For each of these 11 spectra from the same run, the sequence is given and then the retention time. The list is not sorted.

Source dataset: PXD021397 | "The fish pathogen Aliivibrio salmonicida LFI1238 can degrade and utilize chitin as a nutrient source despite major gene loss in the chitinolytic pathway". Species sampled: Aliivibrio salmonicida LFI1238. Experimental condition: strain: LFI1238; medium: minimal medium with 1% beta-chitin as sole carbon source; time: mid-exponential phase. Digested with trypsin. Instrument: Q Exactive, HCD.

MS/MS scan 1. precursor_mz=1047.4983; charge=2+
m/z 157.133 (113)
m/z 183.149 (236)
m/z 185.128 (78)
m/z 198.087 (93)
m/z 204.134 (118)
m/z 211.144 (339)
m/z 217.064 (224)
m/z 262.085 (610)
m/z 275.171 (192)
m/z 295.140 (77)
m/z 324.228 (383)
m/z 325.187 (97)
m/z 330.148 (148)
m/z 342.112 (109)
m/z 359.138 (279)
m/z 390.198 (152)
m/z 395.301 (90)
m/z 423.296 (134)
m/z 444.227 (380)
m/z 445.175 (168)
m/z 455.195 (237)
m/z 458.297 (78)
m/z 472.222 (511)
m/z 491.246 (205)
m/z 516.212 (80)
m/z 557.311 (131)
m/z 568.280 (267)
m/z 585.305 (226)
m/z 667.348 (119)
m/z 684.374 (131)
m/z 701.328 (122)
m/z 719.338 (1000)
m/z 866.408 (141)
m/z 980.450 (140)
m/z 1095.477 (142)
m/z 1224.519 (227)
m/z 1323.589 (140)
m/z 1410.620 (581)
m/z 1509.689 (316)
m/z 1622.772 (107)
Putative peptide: M[Oxidation]NPLLVSVEDNFPMTDAGK (0.98)
What each peak is: 719.338 [y7] | 262.085 [b2] | 1410.620 [y13] | 472.222 [b4] | 324.228 [PLL internal] | 444.227 [a4] | 211.144 [PL internal] | 1509.689 [y14] | 359.138 [b3] | 568.280 [b5-NH3] | 455.195 [b4-NH3] | 183.149 [PL-CO internal] | 1224.519 [y11] | 585.305 [b5] | 491.246 [y5] | 275.171 [y3] | 445.175 [PMTD internal] | 390.198 [y4] | 330.148 [PMT internal] | 1095.477 [y10] | 866.408 [y8] | 1323.589 [y12] | 980.450 [y9] | 423.296 [PLLV internal] | 557.311 [a5] | 684.374 [b6] | 701.328 [y7-H2O] | 667.348 [b6-NH3] | 204.134 [y2] | 342.112 [b3-NH3] | 1622.772 [y15] | 325.187 [NPL internal] | 198.087 [b2-CH4SO] | 516.212 [PMTDA internal] | 295.140 [b3-CH4SO]
Elution time: 51.0 minutes

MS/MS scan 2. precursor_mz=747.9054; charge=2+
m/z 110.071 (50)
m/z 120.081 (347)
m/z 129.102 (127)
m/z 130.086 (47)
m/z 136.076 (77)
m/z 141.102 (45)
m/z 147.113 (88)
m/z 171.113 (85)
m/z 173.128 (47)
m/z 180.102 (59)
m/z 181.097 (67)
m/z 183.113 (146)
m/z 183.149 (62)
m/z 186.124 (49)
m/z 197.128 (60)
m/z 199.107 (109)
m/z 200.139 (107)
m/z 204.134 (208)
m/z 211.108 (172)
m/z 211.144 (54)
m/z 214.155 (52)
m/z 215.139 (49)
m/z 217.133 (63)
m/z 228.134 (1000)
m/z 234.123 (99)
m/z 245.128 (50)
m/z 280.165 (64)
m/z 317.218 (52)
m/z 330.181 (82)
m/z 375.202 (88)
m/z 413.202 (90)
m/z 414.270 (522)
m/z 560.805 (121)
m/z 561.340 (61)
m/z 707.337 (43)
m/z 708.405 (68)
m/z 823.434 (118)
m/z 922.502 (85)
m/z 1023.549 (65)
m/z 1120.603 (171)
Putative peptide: INFPTVDFFPLGK (0.99)
What each peak is: 228.134 [b2] | 414.270 [y4] | 120.081 [imm. F] | 204.134 [y2] | 211.108 [b2-NH3] | 1120.603 [y10] | 129.102 [y1-H2O] | 560.805 [y10++] | 823.434 [y7] | 199.107 [PT internal] | 200.139 [a2] | 413.202 [PTVD internal] | 147.113 [y1] | 375.202 [b3] | 922.502 [y8] | 171.113 [LG internal] | 708.405 [y6] | 181.097 [PT-H2O internal] | 1023.549 [y9] | 217.133 [FP-CO internal] | 183.149 [PL-CO internal] | 561.340 [y5] | 211.144 [PL internal] | 317.218 [y3] | 245.128 [FP internal] | 186.124 [y2-H2O] | 130.086 [y1-NH3] | 707.337 [PTVDFF internal]
Elution time: 59.9 minutes

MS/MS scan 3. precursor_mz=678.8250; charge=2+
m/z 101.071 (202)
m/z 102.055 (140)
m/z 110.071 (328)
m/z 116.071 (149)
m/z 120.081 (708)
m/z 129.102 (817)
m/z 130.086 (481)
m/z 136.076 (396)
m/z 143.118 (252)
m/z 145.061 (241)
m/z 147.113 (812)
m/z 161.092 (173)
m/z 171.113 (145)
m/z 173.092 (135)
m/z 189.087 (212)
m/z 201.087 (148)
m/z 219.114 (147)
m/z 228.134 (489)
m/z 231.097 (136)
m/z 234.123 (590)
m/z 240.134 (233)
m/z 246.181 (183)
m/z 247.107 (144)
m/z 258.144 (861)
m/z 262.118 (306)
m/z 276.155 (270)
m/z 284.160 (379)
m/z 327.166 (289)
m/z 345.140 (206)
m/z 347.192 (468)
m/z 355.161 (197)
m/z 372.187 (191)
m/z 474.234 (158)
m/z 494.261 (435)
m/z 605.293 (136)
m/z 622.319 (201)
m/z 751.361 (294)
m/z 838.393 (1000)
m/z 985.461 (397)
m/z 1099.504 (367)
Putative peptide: SGINFSEQFAEK (0.99)
What each peak is: 838.393 [y7] | 258.144 [b3] | 129.102 [y1-H2O] | 147.113 [y1] | 120.081 [imm. F] | 234.123 [NF-CO internal] | 228.134 [IN internal] | 130.086 [y1-NH3] | 347.192 [y3] | 494.261 [y4] | 985.461 [y8] | 1099.504 [y9] | 262.118 [NF internal] | 751.361 [y6] | 276.155 [y2] | 143.118 [GI-CO internal] | 145.061 [b2] | 240.134 [b3-H2O] | 345.140 [SEQ internal] | 101.071 [imm. Q] | 622.319 [y5] | 355.161 [b4-NH3] | 372.187 [b4] | 201.087 [AE internal] | 219.114 [FA internal] | 171.113 [GI internal] | 102.055 [imm. E] | 605.293 [y5-NH3] | 173.092 [AE-CO internal]
Elution time: 30.2 minutes

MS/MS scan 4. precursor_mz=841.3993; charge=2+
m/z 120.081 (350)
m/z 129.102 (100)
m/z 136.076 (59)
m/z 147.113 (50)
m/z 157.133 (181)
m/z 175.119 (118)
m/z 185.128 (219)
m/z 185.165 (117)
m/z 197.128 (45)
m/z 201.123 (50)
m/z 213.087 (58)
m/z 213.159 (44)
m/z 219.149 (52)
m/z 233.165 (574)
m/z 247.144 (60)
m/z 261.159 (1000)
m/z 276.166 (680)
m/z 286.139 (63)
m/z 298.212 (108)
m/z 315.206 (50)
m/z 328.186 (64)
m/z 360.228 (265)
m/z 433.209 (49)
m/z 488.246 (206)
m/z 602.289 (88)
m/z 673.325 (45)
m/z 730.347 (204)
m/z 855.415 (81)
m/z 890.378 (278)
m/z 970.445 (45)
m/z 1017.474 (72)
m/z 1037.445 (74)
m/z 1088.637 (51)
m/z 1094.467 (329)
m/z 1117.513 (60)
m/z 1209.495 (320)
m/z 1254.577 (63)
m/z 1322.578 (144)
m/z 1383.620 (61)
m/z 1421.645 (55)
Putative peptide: LFVIDGFC[Carbamidomethyl]GANPDTR (0.90)
What each peak is: 261.159 [b2] | 276.166 [y2] | 233.165 [a2] | 120.081 [imm. F] | 1094.467 [y10] | 1209.495 [y11] | 890.378 [y8] | 360.228 [b3] | 488.246 [y4] | 730.347 [y7] | 1322.578 [y12] | 175.119 [y1] | 185.165 [VI-CO internal] | 602.289 [y5] | 1037.445 [y9] | 328.186 [VID internal] | 286.139 [IDG internal] | 247.144 [FV internal] | 213.087 [PD internal] | 1421.645 [y13] | 219.149 [FV-CO internal] | 433.209 [IDGF internal] | 673.325 [y6] | 213.159 [VI internal]
Apparently also in the isolation window: ALLAGQSGIVNIEHFDTTEFTTR (3+, m/z 840.76): 185.128 [b2] | 298.212 [b3] | 855.415 [y7] | 970.445 [y8] | 1117.513 [y9] | 1254.577 [y10] | 1383.620 [y11]
Elution time: 46.2 minutes

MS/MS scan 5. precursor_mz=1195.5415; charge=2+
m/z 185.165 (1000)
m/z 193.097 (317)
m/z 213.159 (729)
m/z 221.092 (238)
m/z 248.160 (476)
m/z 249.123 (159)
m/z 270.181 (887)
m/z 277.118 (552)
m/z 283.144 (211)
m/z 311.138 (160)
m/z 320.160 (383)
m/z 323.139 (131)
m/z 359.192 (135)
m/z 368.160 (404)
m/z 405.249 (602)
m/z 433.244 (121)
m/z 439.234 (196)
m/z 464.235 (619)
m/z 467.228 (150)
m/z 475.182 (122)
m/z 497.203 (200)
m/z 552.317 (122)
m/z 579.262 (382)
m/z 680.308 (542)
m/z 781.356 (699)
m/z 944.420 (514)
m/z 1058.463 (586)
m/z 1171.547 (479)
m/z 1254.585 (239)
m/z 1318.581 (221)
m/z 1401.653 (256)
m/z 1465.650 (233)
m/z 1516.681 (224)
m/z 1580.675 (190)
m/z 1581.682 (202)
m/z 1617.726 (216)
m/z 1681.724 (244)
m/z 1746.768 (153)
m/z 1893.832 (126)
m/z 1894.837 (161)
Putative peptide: IVGYFETDFM[Oxidation]LNYTTDSETK (0.99)
What each peak is: 185.165 [a2] | 270.181 [b3] | 213.159 [b2] | 781.356 [y7] | 464.235 [y4] | 405.249 [a4] | 1058.463 [y9] | 277.118 [FE internal] | 680.308 [y6] | 944.420 [y8] | 1171.547 [y10] | 248.160 [y2] | 368.160 [GYF internal] | 320.160 [VGY internal] | 579.262 [y5] | 193.097 [GY-CO internal] | 1401.653 [y12-CH4SO] | 1681.724 [y14] | 1254.585 [y11-CH4SO] | 221.092 [GY internal] | 1465.650 [y12] | 1516.681 [y13-CH4SO] | 1318.581 [y11] | 1617.726 [y14-CH4SO] | 283.144 [YF-CO internal] | 1581.682 [y13 13C] | 497.203 [GYFE internal] | 1580.675 [y13] | 1894.837 [y16-CH4SO 13C] | 311.138 [YF internal] | 249.123 [FE-CO internal] | 1746.768 [y15-CH4SO] | 467.228 [VGYF internal] | 359.192 [y3-H2O] | 1893.832 [y16-CH4SO] | 433.244 [b4]
Elution time: 50.4 minutes

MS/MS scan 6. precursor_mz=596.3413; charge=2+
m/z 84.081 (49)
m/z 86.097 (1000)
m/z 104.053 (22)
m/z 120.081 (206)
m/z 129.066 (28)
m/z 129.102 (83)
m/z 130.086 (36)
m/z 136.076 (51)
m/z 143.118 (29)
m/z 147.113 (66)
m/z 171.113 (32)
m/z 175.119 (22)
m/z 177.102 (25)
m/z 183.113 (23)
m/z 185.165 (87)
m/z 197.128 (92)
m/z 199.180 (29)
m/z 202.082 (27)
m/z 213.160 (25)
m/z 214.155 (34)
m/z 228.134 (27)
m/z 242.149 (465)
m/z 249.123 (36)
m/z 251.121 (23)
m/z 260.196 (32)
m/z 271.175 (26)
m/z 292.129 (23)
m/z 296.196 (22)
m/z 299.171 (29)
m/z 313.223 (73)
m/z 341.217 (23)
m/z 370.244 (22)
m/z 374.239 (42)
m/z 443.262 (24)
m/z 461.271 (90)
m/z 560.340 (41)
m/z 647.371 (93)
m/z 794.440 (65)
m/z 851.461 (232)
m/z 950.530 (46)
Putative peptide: AGLVGFSVSNLK (0.99)
What each peak is: 86.097 [imm. L/I] | 242.149 [b3] | 851.461 [y8] | 120.081 [imm. F] | 647.371 [y6] | 461.271 [y4] | 185.165 [LV-CO internal] | 129.102 [y1-H2O] | 313.223 [a4] | 147.113 [y1] | 794.440 [y7] | 84.081 [imm. K-NH3] | 950.530 [y9] | 374.239 [y3] | 560.340 [y5] | 130.086 [y1-NH3] | 214.155 [a3] | 171.113 [GL internal] | 260.196 [y2] | 143.118 [GL-CO internal] | 129.066 [b2] | 202.082 [SN internal] | 228.134 [NL internal] | 213.160 [LV internal] | 443.262 [y4-H2O] | 341.217 [b4] | 292.129 [GFS internal]
Elution time: 37.2 minutes

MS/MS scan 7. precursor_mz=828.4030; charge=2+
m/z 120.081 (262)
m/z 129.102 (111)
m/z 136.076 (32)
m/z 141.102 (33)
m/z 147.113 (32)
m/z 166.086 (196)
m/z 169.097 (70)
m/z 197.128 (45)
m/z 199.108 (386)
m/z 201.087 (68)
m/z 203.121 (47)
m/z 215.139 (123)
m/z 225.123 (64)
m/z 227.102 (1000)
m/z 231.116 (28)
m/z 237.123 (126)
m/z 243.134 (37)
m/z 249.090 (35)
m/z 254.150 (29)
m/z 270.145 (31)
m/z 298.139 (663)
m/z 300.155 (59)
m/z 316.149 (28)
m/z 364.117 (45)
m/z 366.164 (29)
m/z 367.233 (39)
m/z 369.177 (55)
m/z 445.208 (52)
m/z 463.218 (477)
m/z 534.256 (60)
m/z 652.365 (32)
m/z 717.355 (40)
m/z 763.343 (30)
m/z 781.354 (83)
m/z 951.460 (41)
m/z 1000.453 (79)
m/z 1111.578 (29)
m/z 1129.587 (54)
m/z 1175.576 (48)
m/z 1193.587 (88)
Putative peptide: ELGLKEM[Oxidation]TGFAPEAF (0.99)
What each peak is: 298.139 [APE internal] | 463.218 [y4] | 120.081 [imm. F] | 166.086 [y1] | 237.123 [y2] | 215.139 [a2] | 1193.587 [b11] | 225.123 [b2-H2O] | 534.256 [y5] | 300.155 [b3] | 369.177 [APEA internal] | 1129.587 [b11-CH4SO] | 445.208 [y4-H2O] | 1175.576 [b11-H2O] | 243.134 [b2] | 652.365 [b6-H2O] | 366.164 [y3]
Elution time: 43.2 minutes

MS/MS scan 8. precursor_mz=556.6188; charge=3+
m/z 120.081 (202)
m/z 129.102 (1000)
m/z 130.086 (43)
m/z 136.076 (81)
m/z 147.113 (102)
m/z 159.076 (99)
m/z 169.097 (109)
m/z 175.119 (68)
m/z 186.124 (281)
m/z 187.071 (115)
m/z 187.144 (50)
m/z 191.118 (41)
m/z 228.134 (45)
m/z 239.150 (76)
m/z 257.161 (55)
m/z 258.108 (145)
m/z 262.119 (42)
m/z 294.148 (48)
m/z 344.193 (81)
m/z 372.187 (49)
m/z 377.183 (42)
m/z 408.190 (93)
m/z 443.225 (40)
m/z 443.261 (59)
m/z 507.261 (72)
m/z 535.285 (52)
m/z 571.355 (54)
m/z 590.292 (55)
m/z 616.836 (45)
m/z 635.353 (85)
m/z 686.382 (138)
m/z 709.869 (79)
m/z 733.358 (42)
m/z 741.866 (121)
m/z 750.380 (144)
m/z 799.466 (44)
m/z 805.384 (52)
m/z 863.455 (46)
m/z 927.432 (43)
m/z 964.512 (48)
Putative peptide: GKADAFNTIDKVNM[Oxidation]K (0.99)
What each peak is: 129.102 [y1-H2O] | 186.124 [b2] | 120.081 [b3-H2O++] | 258.108 [ADA internal] | 750.380 [y6] | 686.382 [y6-CH4SO] | 741.866 [y13++] | 187.071 [AD internal] | 169.097 [b2-NH3] | 147.113 [y1] | 159.076 [AD-CO internal] | 408.190 [y3] | 635.353 [y5] | 344.193 [a4] | 709.869 [y13-CH4SO++] | 239.150 [b3-H2O] | 507.261 [y4] | 443.261 [y4-CH4SO] | 257.161 [b3] | 590.292 [b6] | 571.355 [y5-CH4SO] | 805.384 [b8] | 535.285 [parent-CH4SO+++] | 372.187 [b4] | 294.148 [y2] | 964.512 [y8] | 799.466 [y7-CH4SO] | 130.086 [y1-NH3] | 733.358 [y6-NH3] | 262.119 [FN internal] | 443.225 [b5]
Elution time: 16.1 minutes

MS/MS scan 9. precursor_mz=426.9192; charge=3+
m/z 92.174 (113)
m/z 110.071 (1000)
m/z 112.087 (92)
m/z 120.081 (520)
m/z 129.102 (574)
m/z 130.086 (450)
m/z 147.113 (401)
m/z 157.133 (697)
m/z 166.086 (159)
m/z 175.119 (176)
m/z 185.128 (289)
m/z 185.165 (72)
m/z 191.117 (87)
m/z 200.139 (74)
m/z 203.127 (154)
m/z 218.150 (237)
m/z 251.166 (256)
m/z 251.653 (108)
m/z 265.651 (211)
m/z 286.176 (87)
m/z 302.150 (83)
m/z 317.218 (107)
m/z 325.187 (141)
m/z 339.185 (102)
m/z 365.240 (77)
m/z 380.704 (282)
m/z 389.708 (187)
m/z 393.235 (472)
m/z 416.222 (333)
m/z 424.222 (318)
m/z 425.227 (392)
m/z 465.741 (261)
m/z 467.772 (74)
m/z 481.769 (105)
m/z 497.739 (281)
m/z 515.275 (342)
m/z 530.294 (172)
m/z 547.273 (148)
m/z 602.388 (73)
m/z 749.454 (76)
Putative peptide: RVHHFTAIVAK (0.99)
What each peak is: 110.071 [imm. H] | 157.133 [AI-CO internal] | 129.102 [y1-H2O] | 120.081 [b2-NH3++] | 393.235 [b3] | 130.086 [y1-NH3] | 147.113 [y1] | 425.227 [b7++] | 416.222 [b7-H2O++] | 185.128 [AI internal] | 380.704 [b6-H2O++] | 218.150 [y2] | 265.651 [b4++] | 389.708 [b6++] | 530.294 [b4] | 317.218 [y3] | 481.769 [b8++] | 339.185 [b5++] | 112.087 [imm. R-NH3] | 286.176 [TAI internal] | 365.240 [a3] | 749.454 [y7] | 200.139 [y2-H2O] | 602.388 [y6]
Elution time: 13.8 minutes

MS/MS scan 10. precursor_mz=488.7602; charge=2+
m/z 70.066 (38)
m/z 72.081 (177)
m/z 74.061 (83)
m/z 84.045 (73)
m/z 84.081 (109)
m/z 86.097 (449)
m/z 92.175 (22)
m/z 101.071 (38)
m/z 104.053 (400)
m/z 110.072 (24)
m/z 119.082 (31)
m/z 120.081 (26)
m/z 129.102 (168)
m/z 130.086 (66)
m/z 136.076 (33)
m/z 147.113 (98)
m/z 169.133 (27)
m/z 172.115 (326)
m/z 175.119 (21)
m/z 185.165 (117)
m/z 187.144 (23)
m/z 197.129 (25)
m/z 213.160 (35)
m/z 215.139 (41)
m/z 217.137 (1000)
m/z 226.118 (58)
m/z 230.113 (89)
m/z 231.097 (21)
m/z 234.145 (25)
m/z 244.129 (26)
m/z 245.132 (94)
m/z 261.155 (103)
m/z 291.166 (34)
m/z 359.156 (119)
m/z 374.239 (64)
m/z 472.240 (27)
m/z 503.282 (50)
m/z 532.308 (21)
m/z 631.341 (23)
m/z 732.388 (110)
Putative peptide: MITQEINK (0.99)
What each peak is: 217.137 [a2] | 86.097 [imm. L/I] | 104.053 [imm. M] | 129.102 [y1-H2O] | 359.156 [TQE internal] | 732.388 [y6] | 84.081 [imm. K-NH3] | 261.155 [y2] | 147.113 [y1] | 245.132 [b2] | 230.113 [TQ internal] | 74.061 [imm. T] | 84.045 [imm. E-H2O] | 130.086 [y1-NH3] | 374.239 [y3] | 503.282 [y4] | 215.139 [IT internal] | 101.071 [imm. Q] | 472.240 [ITQE internal] | 244.129 [y2-NH3] | 197.129 [IT-H2O internal] | 631.341 [y5] | 187.144 [IT-CO internal]
Elution time: 15.8 minutes

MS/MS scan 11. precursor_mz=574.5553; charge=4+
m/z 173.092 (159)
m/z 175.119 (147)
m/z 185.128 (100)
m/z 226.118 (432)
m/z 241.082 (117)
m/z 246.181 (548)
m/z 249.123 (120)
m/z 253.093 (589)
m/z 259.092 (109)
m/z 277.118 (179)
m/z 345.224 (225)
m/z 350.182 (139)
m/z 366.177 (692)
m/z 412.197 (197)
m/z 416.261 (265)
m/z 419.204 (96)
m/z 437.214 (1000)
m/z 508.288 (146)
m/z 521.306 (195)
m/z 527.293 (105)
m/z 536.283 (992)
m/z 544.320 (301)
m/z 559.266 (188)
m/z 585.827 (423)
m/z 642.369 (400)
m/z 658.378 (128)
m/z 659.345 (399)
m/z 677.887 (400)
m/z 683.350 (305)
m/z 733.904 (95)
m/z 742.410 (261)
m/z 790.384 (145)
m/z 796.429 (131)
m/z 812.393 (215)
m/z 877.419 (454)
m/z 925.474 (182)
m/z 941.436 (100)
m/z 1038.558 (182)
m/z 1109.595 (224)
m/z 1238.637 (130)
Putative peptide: DHLAVFEEALENIRPSVEVK (0.99)
What each peak is: 437.214 [b4] | 536.283 [b5] | 366.177 [b3] | 253.093 [b2] | 246.181 [y2] | 585.827 [y10++] | 642.369 [y11++] | 677.887 [y12++] | 683.350 [b6] | 742.410 [y13++] | 812.393 [b7] | 521.306 [y9++] | 277.118 [FE internal] | 508.288 [a5] | 658.378 [y6] | 249.123 [FE-CO internal] | 241.082 [EE-H2O internal] | 259.092 [EE internal] | 185.128 [LA internal] | 941.436 [b8] | 419.204 [b4-H2O]
Apparently also in the isolation window: ATPQWFISMDQAGLR (3+, m/z 574.29): 173.092 [b2] | 175.119 [y1] | 345.224 [y3] | 416.261 [y4] | 544.320 [y5] | 659.345 [y6] | 790.384 [y7] | 877.419 [y8]
Elution time: 48.5 minutes